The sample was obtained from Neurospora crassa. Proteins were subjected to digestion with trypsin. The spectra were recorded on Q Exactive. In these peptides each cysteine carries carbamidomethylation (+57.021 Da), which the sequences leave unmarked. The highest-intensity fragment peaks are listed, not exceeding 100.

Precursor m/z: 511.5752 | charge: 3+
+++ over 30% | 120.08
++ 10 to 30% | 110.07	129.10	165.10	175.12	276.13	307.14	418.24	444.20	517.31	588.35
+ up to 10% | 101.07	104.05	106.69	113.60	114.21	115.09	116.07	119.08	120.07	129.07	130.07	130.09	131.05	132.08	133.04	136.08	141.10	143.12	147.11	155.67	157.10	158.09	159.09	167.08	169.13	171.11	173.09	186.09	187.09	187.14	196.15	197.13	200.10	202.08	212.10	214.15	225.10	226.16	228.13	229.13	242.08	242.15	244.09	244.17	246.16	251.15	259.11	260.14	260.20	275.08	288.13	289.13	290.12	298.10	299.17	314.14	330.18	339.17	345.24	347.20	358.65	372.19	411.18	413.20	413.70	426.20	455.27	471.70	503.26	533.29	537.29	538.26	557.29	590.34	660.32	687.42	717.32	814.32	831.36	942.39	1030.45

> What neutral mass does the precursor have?
Applying (m/z − 1.00728) × 3 yields 1531.704 Da.

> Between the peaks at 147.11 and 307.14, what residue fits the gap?
That is a gap of 160.03, so it matches cysteine (C) with carbamidomethylation (residue mass 160.03).

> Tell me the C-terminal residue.
Lysine (K).

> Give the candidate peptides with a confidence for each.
{"FQINAQNCIHCK": "99%"}

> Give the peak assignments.
120.08 is imm F, 307.14 is y2, 110.07 is imm H, 129.10 is y1-H2O, 444.20 is y3, 276.13 is b2, 831.36 is y6, 259.11 is b2-NH3, 147.11 is y1, 101.07 is imm Q, 289.13 is y2-H2O, 557.29 is y4, 411.18 is internal-CIH, 130.09 is y1-NH3, 1030.45 is y8, 942.39 is y7-NH3, 314.14 is internal-NAQ, 503.26 is b4, 717.32 is y5, 299.17 is internal-INA, 290.12 is y2-NH3, 372.19 is b3-NH3, 814.32 is y6-NH3, 133.04 is imm C(cam), 471.70 is y7-NH3^2